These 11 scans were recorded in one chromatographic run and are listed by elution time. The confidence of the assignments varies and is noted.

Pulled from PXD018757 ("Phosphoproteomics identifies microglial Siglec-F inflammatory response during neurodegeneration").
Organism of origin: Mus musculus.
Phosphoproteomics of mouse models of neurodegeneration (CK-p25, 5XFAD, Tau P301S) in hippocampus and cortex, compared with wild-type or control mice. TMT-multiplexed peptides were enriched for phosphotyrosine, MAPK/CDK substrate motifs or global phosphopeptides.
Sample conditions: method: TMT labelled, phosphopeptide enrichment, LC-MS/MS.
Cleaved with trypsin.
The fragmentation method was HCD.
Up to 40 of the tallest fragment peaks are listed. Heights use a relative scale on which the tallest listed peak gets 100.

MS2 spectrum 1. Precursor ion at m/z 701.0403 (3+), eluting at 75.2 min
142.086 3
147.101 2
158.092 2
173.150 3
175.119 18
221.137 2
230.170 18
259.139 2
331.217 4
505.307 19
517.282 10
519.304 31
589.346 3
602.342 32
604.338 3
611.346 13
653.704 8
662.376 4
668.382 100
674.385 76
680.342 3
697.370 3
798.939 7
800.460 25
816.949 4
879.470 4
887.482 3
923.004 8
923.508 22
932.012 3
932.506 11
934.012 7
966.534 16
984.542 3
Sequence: [TMT6plex]-TGEYK[TMT6plex]PS[Phospho]PVNTLTR
Posterior probability: 0.99
What each peak is:
142.086 3 unassigned
147.101 2 unassigned
158.092 2 y1-NH3
173.150 3 unassigned
175.119 18 y1
221.137 2 unassigned
230.170 18 cleaved tag
259.139 2 y2-NH3
331.217 4 b1
505.307 19 unassigned
517.282 10 b3
519.304 31 b5 2+
589.346 3 unassigned
602.342 32 b7-H3PO4 2+
604.338 3 y5
611.346 13 unassigned
653.704 8 unassigned
662.376 4 unassigned
668.382 100 precursor-H3PO4 3+
674.385 76 unassigned
680.342 3 b4
697.370 3 unassigned
798.939 7 unassigned
800.460 25 y7
816.949 4 unassigned
879.470 4 unassigned
887.482 3 unassigned
923.004 8 unassigned
923.508 22 unassigned
932.012 3 unassigned
932.506 11 unassigned
934.012 7 unassigned
966.534 16 y9-H3PO4
984.542 3 unassigned

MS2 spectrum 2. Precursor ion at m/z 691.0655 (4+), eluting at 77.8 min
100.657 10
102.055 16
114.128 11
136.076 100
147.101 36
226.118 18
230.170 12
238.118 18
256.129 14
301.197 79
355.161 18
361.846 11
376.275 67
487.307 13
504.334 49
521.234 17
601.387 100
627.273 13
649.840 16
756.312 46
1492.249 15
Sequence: [Acetyl]-VYEAS[Phospho]EET[Phospho]VIEEEHVTLPQK[TMT6plex]
Posterior probability: 0.15
Alternative assignments: [Acetyl]-VYEAS[Phospho]EETVIEEEHVT[Phospho]LPQK[TMT6plex], probability 0.15; [Acetyl]-VY[Phospho]EAS[Phospho]EETVIEEEHVTLPQK[TMT6plex], probability 0.10; [Acetyl]-VYEASEET[Phospho]VIEEEHVT[Phospho]LPQK[TMT6plex], probability 0.05; other, probability 0.55
What each peak is for the leading candidate:
100.657 10 unassigned
102.055 16 imm(E)
114.128 11 unassigned
136.076 100 imm(Y)
147.101 36 unassigned
226.118 18 internal PQ
230.170 12 cleaved tag
238.118 18 unassigned
256.129 14 unassigned
301.197 79 y3 2+
355.161 18 unassigned
361.846 11 unassigned
376.275 67 y1
487.307 13 y2-NH3
504.334 49 y2
521.234 17 unassigned
601.387 100 y3
627.273 13 unassigned
649.840 16 unassigned
756.312 46 unassigned
1492.249 15 unassigned

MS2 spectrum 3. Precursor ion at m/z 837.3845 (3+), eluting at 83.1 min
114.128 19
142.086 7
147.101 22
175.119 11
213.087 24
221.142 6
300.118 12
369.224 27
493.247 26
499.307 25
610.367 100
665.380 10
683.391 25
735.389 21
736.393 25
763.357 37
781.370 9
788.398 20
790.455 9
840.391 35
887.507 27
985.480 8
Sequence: [TMT6plex]-SLS[Phospho]PSPDSSTAADPPT[Phospho]PPQLR
Posterior probability: 0.80
Alternative assignments: [TMT6plex]-S[Phospho]LSPSPDSSTAADPPT[Phospho]PPQLR, probability 0.10; other, probability 0.10
What each peak is for the leading candidate:
114.128 19 unassigned
142.086 7 unassigned
147.101 22 unassigned
175.119 11 y1
213.087 24 internal PD
221.142 6 unassigned
300.118 12 internal SPD
369.224 27 unassigned
493.247 26 y8 2+
499.307 25 b3-H3PO4
610.367 100 y5
665.380 10 unassigned
683.391 25 b5-H3PO4
735.389 21 unassigned
736.393 25 unassigned
763.357 37 b5-H2O
781.370 9 b5
788.398 20 unassigned
790.455 9 y7-H3PO4
840.391 35 unassigned
887.507 27 y8-H3PO4
985.480 8 y8

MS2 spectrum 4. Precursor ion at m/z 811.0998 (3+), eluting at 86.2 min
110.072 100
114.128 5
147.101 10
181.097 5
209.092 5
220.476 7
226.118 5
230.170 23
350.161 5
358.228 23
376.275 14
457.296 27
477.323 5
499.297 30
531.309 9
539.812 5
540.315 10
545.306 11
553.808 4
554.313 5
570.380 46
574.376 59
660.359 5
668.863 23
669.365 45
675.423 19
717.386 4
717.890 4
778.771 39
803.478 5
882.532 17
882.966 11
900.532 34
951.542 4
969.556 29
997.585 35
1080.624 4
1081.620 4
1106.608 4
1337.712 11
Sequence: [TMT6plex]-QVLPSGASHFT[Phospho]PPQTPTK[TMT6plex]
Posterior probability: 0.99
What each peak is:
110.072 100 imm(H)
114.128 5 unassigned
147.101 10 unassigned
181.097 5 unassigned
209.092 5 unassigned
220.476 7 unassigned
226.118 5 internal PQ
230.170 23 cleaved tag
350.161 5 unassigned
358.228 23 b1
376.275 14 y1
457.296 27 b2
477.323 5 y2
499.297 30 y7 2+
531.309 9 unassigned
539.812 5 unassigned
540.315 10 unassigned
545.306 11 unassigned
553.808 4 b9 2+
554.313 5 b9 2+ isotope
570.380 46 b3
574.376 59 y3
660.359 5 unassigned
668.863 23 b11-H3PO4 2+
669.365 45 unassigned
675.423 19 y4
717.386 4 b12-H3PO4 2+
717.890 4 b12-H3PO4 2+ isotope
778.771 39 unassigned
803.478 5 y5
882.532 17 unassigned
882.966 11 unassigned
900.532 34 y6
951.542 4 b8-H2O
969.556 29 b8
997.585 35 y7
1080.624 4 y8-H3PO4
1081.620 4 y8-H3PO4 isotope
1106.608 4 b9
1337.712 11 unassigned

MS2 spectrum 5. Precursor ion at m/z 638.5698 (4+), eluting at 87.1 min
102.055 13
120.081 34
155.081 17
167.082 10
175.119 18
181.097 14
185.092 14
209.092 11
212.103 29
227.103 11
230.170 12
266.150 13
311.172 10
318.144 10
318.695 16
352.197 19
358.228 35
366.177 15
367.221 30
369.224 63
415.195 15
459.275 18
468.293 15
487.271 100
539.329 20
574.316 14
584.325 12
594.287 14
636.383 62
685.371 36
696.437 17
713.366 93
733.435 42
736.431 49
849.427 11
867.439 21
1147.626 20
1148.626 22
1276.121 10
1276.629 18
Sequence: [TMT6plex]-QEPEPGPNVEPSFT[Phospho]PPAVPPR
Posterior probability: 0.65
Alternative assignments: [TMT6plex]-QEPEPGPNVEPS[Phospho]FTPPAVPPR, probability 0.30
What each peak is for the leading candidate:
102.055 13 imm(E)
120.081 34 imm(F)
155.081 17 internal PG
167.082 10 internal PS-H2O
175.119 18 y1
181.097 14 unassigned
185.092 14 internal PS
209.092 11 internal EP-H2O
212.103 29 internal PN
227.103 11 internal EP
230.170 12 cleaved tag
266.150 13 internal PPA
311.172 10 internal PNV
318.144 10 unassigned
318.695 16 y6 2+
352.197 19 y3-NH3
358.228 35 b1
366.177 15 internal PGPN
367.221 30 y7 2+
369.224 63 y3
415.195 15 unassigned
459.275 18 a2
468.293 15 y4
487.271 100 b2
539.329 20 y5
574.316 14 y11-H3PO4 2+
584.325 12 b3
594.287 14 internal PGPNVE
636.383 62 y6
685.371 36 a4
696.437 17 unassigned
713.366 93 b4
733.435 42 y7
736.431 49 unassigned
849.427 11 b6-H2O
867.439 21 b6
1147.626 20 y11-H3PO4
1148.626 22 y11-H3PO4 isotope
1276.121 10 precursor 2+
1276.629 18 precursor 2+ isotope

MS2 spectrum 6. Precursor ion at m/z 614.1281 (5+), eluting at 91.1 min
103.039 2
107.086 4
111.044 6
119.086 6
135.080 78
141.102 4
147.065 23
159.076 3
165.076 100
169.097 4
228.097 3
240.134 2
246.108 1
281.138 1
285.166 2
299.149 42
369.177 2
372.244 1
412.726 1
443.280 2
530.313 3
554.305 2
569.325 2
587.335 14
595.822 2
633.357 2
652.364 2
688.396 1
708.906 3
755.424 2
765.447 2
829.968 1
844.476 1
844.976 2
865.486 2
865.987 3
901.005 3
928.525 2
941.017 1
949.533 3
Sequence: [TMT6plex]-AAASGPASASAPAAEILLT[Phospho]PAREERPPR
Posterior probability: 0.90
What each peak is:
103.039 2 unassigned
107.086 4 unassigned
111.044 6 unassigned
119.086 6 unassigned
135.080 78 unassigned
141.102 4 unassigned
147.065 23 unassigned
159.076 3 unassigned
165.076 100 unassigned
169.097 4 unassigned
228.097 3 unassigned
240.134 2 unassigned
246.108 1 unassigned
281.138 1 unassigned
285.166 2 unassigned
299.149 42 unassigned
369.177 2 unassigned
372.244 1 b2
412.726 1 unassigned
443.280 2 b3
530.313 3 b4
554.305 2 y9 2+
569.325 2 b5-H2O
587.335 14 b5
595.822 2 y10-H3PO4 2+
633.357 2 unassigned
652.364 2 y11-H3PO4 2+
688.396 1 unassigned
708.906 3 y12-H3PO4 2+
755.424 2 b7
765.447 2 y13-H3PO4 2+
829.968 1 y14-H3PO4 2+
844.476 1 unassigned
844.976 2 unassigned
865.486 2 y15-H3PO4 2+
865.987 3 y15-H3PO4 2+ isotope
901.005 3 y16-H3PO4 2+
928.525 2 unassigned
941.017 1 unassigned
949.533 3 y17-H3PO4 2+

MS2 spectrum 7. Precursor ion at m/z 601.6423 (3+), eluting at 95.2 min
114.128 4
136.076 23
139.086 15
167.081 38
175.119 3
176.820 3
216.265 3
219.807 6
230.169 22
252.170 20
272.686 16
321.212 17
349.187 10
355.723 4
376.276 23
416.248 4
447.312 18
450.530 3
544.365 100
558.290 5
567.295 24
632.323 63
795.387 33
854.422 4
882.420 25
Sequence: [TMT6plex]-WTDYSLS[Phospho]PPAK[TMT6plex]
Posterior probability: 0.99
What each peak is:
114.128 4 unassigned
136.076 23 imm(Y)
139.086 15 unassigned
167.081 38 unassigned
175.119 3 unassigned
176.820 3 unassigned
216.265 3 unassigned
219.807 6 unassigned
230.169 22 cleaved tag
252.170 20 unassigned
272.686 16 y3 2+
321.212 17 y4 2+
349.187 10 unassigned
355.723 4 y5-H3PO4 2+
376.276 23 y1
416.248 4 b1
447.312 18 y2
450.530 3 unassigned
544.365 100 y3
558.290 5 unassigned
567.295 24 unassigned
632.323 63 b3
795.387 33 b4
854.422 4 a5
882.420 25 b5

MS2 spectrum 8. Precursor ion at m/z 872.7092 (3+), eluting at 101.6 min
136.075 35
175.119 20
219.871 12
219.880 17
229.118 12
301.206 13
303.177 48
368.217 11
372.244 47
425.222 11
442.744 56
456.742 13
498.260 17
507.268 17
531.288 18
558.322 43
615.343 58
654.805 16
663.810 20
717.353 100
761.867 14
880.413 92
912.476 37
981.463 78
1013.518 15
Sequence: [TMT6plex]-AAWGVS[Phospho]ETES[Phospho]DLTYGEVEQR
Posterior probability: 0.95
What each peak is:
136.075 35 imm(Y)
175.119 20 y1
219.871 12 unassigned
219.880 17 unassigned
229.118 12 internal DL
301.206 13 b1
303.177 48 y2
368.217 11 unassigned
372.244 47 b2
425.222 11 unassigned
442.744 56 unassigned
456.742 13 unassigned
498.260 17 unassigned
507.268 17 unassigned
531.288 18 y4
558.322 43 b3
615.343 58 b4
654.805 16 unassigned
663.810 20 unassigned
717.353 100 y6
761.867 14 unassigned
880.413 92 y7
912.476 37 b7-H3PO4
981.463 78 y8
1013.518 15 b8-H3PO4

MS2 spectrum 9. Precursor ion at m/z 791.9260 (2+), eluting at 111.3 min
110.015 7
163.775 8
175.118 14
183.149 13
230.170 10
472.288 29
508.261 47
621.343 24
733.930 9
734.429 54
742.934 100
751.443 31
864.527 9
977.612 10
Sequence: [TMT6plex]-YDILPLS[Phospho]PLSR
Posterior probability: 0.98
What each peak is:
110.015 7 unassigned
163.775 8 unassigned
175.118 14 y1
183.149 13 unassigned
230.170 10 cleaved tag
472.288 29 y4
508.261 47 b2
621.343 24 b3
733.930 9 unassigned
734.429 54 b4
742.934 100 precursor-H3PO4 2+
751.443 31 y7-H3PO4
864.527 9 y8-H3PO4
977.612 10 y9-H3PO4

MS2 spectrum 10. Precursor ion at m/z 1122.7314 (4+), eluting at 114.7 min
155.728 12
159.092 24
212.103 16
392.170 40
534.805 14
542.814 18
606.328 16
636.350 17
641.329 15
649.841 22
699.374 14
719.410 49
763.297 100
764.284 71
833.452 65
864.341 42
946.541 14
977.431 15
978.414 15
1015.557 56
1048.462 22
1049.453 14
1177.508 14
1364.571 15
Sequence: [TMT6plex]-TSSTINLS[Phospho]PGEVEDEEEDPNSC[Carbamidomethyl]GPTGLWEALTPC[Carbamidomethyl]NGC[Carbamidomethyl]R
Posterior probability: 0.90
What each peak is:
155.728 12 unassigned
159.092 24 imm(W)
212.103 16 internal PN
392.170 40 y3
534.805 14 unassigned
542.814 18 unassigned
606.328 16 b4
636.350 17 unassigned
641.329 15 unassigned
649.841 22 unassigned
699.374 14 unassigned
719.410 49 b5
763.297 100 y6
764.284 71 unassigned
833.452 65 b6
864.341 42 y7
946.541 14 b7
977.431 15 y8
978.414 15 unassigned
1015.557 56 b8-H3PO4
1048.462 22 y9
1049.453 14 unassigned
1177.508 14 y10
1364.571 15 unassigned

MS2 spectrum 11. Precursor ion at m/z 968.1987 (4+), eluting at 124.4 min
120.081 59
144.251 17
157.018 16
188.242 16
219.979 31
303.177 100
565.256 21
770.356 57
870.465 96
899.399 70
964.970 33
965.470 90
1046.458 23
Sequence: [TMT6plex]-YFDDEFTAQSITIT[Phospho]PPDRYDSLDPLELDQR
Posterior probability: 0.25
Alternative assignments: [TMT6plex]-YFDDEFTAQS[Phospho]ITITPPDRYDSLDPLELDQR, probability 0.10; [TMT6plex]-YFDDEFT[Phospho]AQSITITPPDRYDSLDPLELDQR, probability 0.10; [TMT6plex]-YFDDEFTAQSIT[Phospho]ITPPDRYDSLDPLELDQR, probability 0.05; other, probability 0.50
What each peak is for the leading candidate:
120.081 59 imm(F)
144.251 17 unassigned
157.018 16 unassigned
188.242 16 unassigned
219.979 31 unassigned
303.177 100 y2
565.256 21 unassigned
770.356 57 b4
870.465 96 y7
899.399 70 b5
964.970 33 y16 2+
965.470 90 unassigned
1046.458 23 b6